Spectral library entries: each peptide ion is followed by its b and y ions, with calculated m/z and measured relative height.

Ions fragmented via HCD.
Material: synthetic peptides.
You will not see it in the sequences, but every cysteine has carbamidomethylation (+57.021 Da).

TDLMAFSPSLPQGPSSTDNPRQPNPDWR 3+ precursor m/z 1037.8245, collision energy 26
MZ 175.119 INT 3 [y_1]
MZ 217.082 INT 9 [b_2]
MZ 330.166 INT 37 [b_3]
MZ 344.164 INT 1 [y_5²⁺]
MZ 361.198 INT 46 [y_2]
MZ 461.206 INT 10 [b_4]
MZ 532.244 INT 19 [b_5]
MZ 573.278 INT 1 [y_4]
MZ 583.297 INT 3 [y_9²⁺]
MZ 640.318 INT 4 [y_10²⁺]
MZ 679.312 INT 11 [b_6]
MZ 697.832 INT 1 [y_11²⁺]
MZ 766.344 INT 10 [b_7]
MZ 784.374 INT 2 [y_6]
MZ 791.871 INT 1 [y_13²⁺]
MZ 863.397 INT 1 [b_8]
MZ 883.914 INT 3 [y_15²⁺]
MZ 912.425 INT 9 [y_16²⁺]
MZ 912.432 INT 9 [y_7]
MZ 950.429 INT 1 [b_9]
MZ 976.454 INT 2 [y_17²⁺]
MZ 1024.980 INT 70 [y_18²⁺]
MZ 1063.513 INT 3 [b_10]
MZ 1081.522 INT 5 [y_19²⁺]
MZ 1125.038 INT 6 [y_20²⁺]
MZ 1173.565 INT 100 [y_21²⁺]
MZ 1217.081 INT 63 [y_22²⁺]
MZ 1279.629 INT 8 [y_10]
MZ 1290.615 INT 41 [y_23²⁺]
MZ 1318.624 INT 1 [b_25²⁺]
MZ 1326.134 INT 24 [y_24²⁺]
MZ 1391.654 INT 6 [y_25²⁺]

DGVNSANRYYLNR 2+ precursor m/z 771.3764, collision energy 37
MZ 173.056 INT 5 [b_2]
MZ 175.119 INT 30 [y_1]
MZ 289.162 INT 7 [y_2]
MZ 386.167 INT 2 [b_4]
MZ 402.246 INT 7 [y_3]
MZ 442.741 INT 2 [y_6²⁺]
MZ 473.199 INT 2 [b_5]
MZ 499.762 INT 1 [y_7²⁺]
MZ 535.281 INT 2 [y_8²⁺]
MZ 544.236 INT 1 [b_6]
MZ 565.309 INT 10 [y_4]
MZ 578.797 INT 4 [y_9²⁺]
MZ 627.299 INT 7 [b_11²⁺]
MZ 635.818 INT 3 [y_10²⁺]
MZ 685.352 INT 2 [y_11²⁺]
MZ 713.863 INT 100 [y_12²⁺]
MZ 728.373 INT 15 [y_5]
MZ 814.380 INT 4 [b_8]
MZ 977.444 INT 4 [b_9]
MZ 1253.591 INT 19 [b_11]
MZ 1270.629 INT 4 [y_10]
MZ 1367.634 INT 6 [b_12]

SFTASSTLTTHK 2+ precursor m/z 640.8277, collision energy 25
MZ 147.113 INT 7 [y_1]
MZ 235.108 INT 54 [b_2]
MZ 284.172 INT 10 [y_2]
MZ 336.155 INT 34 [b_3]
MZ 385.219 INT 9 [y_3]
MZ 394.219 INT 1 [y_7²⁺]
MZ 407.193 INT 9 [b_4]
MZ 437.735 INT 7 [y_8²⁺]
MZ 473.254 INT 9 [y_9²⁺]
MZ 486.267 INT 19 [y_4]
MZ 494.225 INT 9 [b_5]
MZ 523.777 INT 100 [y_10²⁺]
MZ 581.257 INT 2 [b_6]
MZ 597.312 INT 11 [y_11²⁺]
MZ 599.351 INT 11 [y_5]
MZ 682.304 INT 1 [b_7]
MZ 700.399 INT 22 [y_6]
MZ 787.431 INT 53 [y_7]
MZ 795.388 INT 1 [b_8]
MZ 874.463 INT 96 [y_8]
MZ 896.436 INT 1 [b_9]
MZ 945.500 INT 62 [y_9]
MZ 1046.548 INT 79 [y_10]
MZ 1134.543 INT 6 [b_11]

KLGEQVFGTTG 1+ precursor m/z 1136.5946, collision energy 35
MZ 177.087 INT 5 [y_2]
MZ 242.186 INT 7 [b_2]
MZ 278.135 INT 3 [y_3]
MZ 299.208 INT 10 [b_3]
MZ 428.250 INT 15 [b_4]
MZ 482.225 INT 11 [y_5]
MZ 556.309 INT 49 [b_5]
MZ 581.293 INT 5 [y_6]
MZ 655.377 INT 100 [b_6]
MZ 709.352 INT 4 [y_7]
MZ 802.446 INT 50 [b_7]
MZ 859.467 INT 18 [b_8]
MZ 960.515 INT 19 [b_9]
MZ 1008.500 INT 3 [y_10]
MZ 1061.563 INT 12 [b_10]

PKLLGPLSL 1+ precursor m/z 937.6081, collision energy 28
MZ 226.155 INT 34 [b_2]
MZ 339.239 INT 33 [b_3]
MZ 429.271 INT 54 [y_4]
MZ 452.323 INT 76 [b_4]
MZ 486.292 INT 76 [y_5]
MZ 509.345 INT 100 [b_5]
MZ 599.376 INT 60 [y_6]
MZ 606.397 INT 9 [b_6]
MZ 712.460 INT 48 [y_7]
MZ 719.481 INT 91 [b_7]
MZ 806.513 INT 91 [b_8]
MZ 840.555 INT 21 [y_8]

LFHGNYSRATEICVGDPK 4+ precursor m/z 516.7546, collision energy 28
MZ 147.113 INT 5 [y_1]
MZ 244.166 INT 77 [y_2]
MZ 258.145 INT 1 [y_5²⁺]
MZ 261.160 INT 1 [b_2]
MZ 338.160 INT 2 [y_6²⁺]
MZ 359.193 INT 2 [y_3]
MZ 394.702 INT 1 [y_7²⁺]
MZ 398.219 INT 8 [b_3]
MZ 416.214 INT 23 [y_4]
MZ 426.207 INT 2 [b_11³⁺]
MZ 455.240 INT 2 [b_4]
MZ 488.243 INT 1 [b_8²⁺]
MZ 515.282 INT 34 [y_5]
MZ 523.762 INT 2 [b_9²⁺]
MZ 545.266 INT 1 [y_10²⁺]
MZ 550.268 INT 2 [b_14³⁺]
MZ 556.267 INT 1 [y_15³⁺]
MZ 569.275 INT 1 [b_15³⁺]
MZ 569.283 INT 1 [b_5]
MZ 574.286 INT 7 [b_10²⁺]
MZ 601.953 INT 1 [y_16³⁺]
MZ 638.807 INT 100 [b_11²⁺]
MZ 650.976 INT 1 [y_17³⁺]
MZ 675.313 INT 20 [y_6]
MZ 695.349 INT 34 [b_12²⁺]
MZ 732.346 INT 1 [b_6]
MZ 775.364 INT 11 [b_13²⁺]
MZ 1276.607 INT 3 [b_11]

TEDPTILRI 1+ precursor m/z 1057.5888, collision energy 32
MZ 231.098 INT 1 [b_2]
MZ 288.203 INT 1 [y_2]
MZ 346.124 INT 1 [b_3]
MZ 401.287 INT 1 [y_3]
MZ 443.177 INT 1 [b_4]
MZ 514.371 INT 1 [y_4]
MZ 544.225 INT 1 [b_5]
MZ 615.419 INT 1 [y_5]
MZ 657.309 INT 2 [b_6]
MZ 712.472 INT 100 [y_6]
MZ 770.393 INT 1 [b_7]
MZ 827.499 INT 4 [y_7]
MZ 926.494 INT 2 [b_8]
MZ 956.541 INT 1 [y_8]

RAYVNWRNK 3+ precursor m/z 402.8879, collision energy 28
MZ 147.113 INT 8 [y_1]
MZ 196.108 INT 1 [b_3²⁺]
MZ 228.146 INT 12 [b_2]
MZ 261.156 INT 4 [y_2]
MZ 302.172 INT 7 [y_4²⁺]
MZ 359.193 INT 6 [y_5²⁺]
MZ 391.209 INT 100 [b_3]
MZ 408.727 INT 1 [y_6²⁺]
MZ 417.257 INT 14 [y_3]
MZ 473.754 INT 12 [b_7²⁺]
MZ 490.277 INT 31 [b_4]
MZ 525.778 INT 3 [y_8²⁺]
MZ 530.775 INT 21 [b_8²⁺]
MZ 603.336 INT 28 [y_4]
MZ 604.320 INT 23 [b_5]
MZ 717.379 INT 27 [y_5]
MZ 790.399 INT 1 [b_6]
MZ 816.448 INT 2 [y_6]

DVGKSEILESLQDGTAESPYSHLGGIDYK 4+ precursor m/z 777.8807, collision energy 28
MZ 147.113 INT 44 [y_1]
MZ 215.103 INT 37 [b_2]
MZ 310.176 INT 100 [y_2]
MZ 529.772 INT 14 [b_10²⁺]
MZ 616.294 INT 30 [b_6]
MZ 625.314 INT 19 [y_11²⁺]
MZ 652.330 INT 46 [y_6]
MZ 668.830 INT 37 [y_12²⁺]
MZ 729.378 INT 65 [b_7]
MZ 733.352 INT 20 [y_13²⁺]
MZ 768.870 INT 64 [y_14²⁺]
MZ 842.462 INT 42 [b_8]
MZ 847.905 INT 59 [y_16²⁺]
MZ 902.473 INT 33 [y_8]
MZ 905.418 INT 89 [y_17²⁺]
MZ 971.504 INT 37 [b_9]
MZ 989.505 INT 45 [y_9]
MZ 1058.536 INT 37 [b_10]
MZ 1060.505 INT 18 [b_20²⁺]
MZ 1069.505 INT 15 [y_20²⁺]
MZ 1249.621 INT 48 [y_11]
MZ 1336.653 INT 30 [y_12]
MZ 1465.696 INT 16 [y_13]

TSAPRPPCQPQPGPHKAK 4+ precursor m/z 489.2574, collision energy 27
MZ 147.113 INT 7 [y_1]
MZ 189.087 INT 32 [b_2]
MZ 260.124 INT 5 [b_3]
MZ 367.719 INT 20 [y_7²⁺]
MZ 480.275 INT 32 [y_9²⁺]
MZ 498.240 INT 4 [b_9²⁺]
MZ 565.635 INT 100 [y_15³⁺]
MZ 580.357 INT 5 [y_5]
MZ 589.314 INT 90 [y_16³⁺]
MZ 618.325 INT 45 [y_17³⁺]
MZ 721.372 INT 5 [y_13²⁺]
MZ 734.431 INT 69 [y_7]
MZ 736.359 INT 11 [b_14²⁺]
MZ 847.949 INT 6 [y_15²⁺]
MZ 959.542 INT 17 [y_9]

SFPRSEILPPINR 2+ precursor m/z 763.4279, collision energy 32
MZ 175.119 INT 100 [y_1]
MZ 514.282 INT 27 [b_9²⁺]
MZ 596.352 INT 92 [y_5]
MZ 646.378 INT 26 [y_11²⁺]
MZ 709.436 INT 35 [y_6]
MZ 822.520 INT 35 [y_7]
MZ 930.504 INT 64 [b_8]
MZ 1038.594 INT 44 [y_9]
MZ 1351.737 INT 44 [b_12]